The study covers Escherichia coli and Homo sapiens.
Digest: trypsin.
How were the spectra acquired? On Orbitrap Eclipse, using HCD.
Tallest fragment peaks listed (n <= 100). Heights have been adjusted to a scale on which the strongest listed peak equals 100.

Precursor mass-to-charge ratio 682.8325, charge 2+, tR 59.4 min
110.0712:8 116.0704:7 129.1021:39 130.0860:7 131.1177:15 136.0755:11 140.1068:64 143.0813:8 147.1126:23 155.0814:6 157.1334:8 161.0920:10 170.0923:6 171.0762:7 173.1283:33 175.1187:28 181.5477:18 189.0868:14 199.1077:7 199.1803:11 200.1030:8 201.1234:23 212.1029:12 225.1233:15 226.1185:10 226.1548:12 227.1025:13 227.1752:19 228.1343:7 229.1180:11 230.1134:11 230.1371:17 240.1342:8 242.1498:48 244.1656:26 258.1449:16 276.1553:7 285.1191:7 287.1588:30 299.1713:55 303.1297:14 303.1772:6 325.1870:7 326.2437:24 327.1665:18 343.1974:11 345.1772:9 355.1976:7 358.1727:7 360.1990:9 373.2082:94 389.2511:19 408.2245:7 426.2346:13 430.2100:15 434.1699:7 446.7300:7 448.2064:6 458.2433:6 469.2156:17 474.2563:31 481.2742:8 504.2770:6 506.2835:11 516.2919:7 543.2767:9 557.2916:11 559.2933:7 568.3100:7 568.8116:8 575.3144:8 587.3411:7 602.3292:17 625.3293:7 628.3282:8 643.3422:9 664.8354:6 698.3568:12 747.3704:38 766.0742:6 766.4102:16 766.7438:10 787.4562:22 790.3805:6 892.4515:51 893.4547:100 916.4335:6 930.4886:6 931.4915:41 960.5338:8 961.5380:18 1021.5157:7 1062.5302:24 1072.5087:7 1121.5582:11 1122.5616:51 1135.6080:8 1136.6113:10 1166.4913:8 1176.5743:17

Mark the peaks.
ion	m/z
y1-H2O	129.1021
y1-NH3	130.0860
y1	147.1126
a2	161.0920
b2-H2O	171.0762
b2	189.0868
y2-H2O	258.1449
y2	276.1553
b3-H2O	285.1191
b3	303.1297
y3-H2O	355.1976
y3	373.2082
internal NMK[Propionyl]	430.2100
b4	434.1699
internal K[Propionyl]C[Carbamidomethyl]L	458.2433
y4	474.2563
internal K[Propionyl]C[Carbamidomethyl]LT	559.2933
y5	587.3411
y6	747.3704
y7	931.4915
y8	1062.5302
y9	1176.5743

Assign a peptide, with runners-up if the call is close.
1. STNMK[Propionyl]C[Carbamidomethyl]LTPEK, probability 90%